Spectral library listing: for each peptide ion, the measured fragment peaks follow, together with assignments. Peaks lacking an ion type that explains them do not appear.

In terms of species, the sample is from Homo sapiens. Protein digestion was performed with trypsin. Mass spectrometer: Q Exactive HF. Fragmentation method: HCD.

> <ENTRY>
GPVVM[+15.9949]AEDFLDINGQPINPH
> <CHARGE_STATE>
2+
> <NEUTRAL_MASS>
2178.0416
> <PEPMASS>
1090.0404
155.0815/0.233 b2+
156.0776/0.430 y1+
226.1576/0.138 a3+
235.1194/0.272 y2-H2O+
253.1308/0.617 y2+
254.1532/0.307 b3+
367.1739/0.236 y3+
577.3154/1.000 y5+
700.3390/0.149 b7+
762.3759/0.185 y7+
859.4042/0.159 y8-NH3+
989.4988/0.182 y9+
1104.5465/0.347 y10+
1217.6033/0.214 y11+
1364.7073/0.138 y12+
1479.7148/0.214 y13+
ID confidence: high, 99%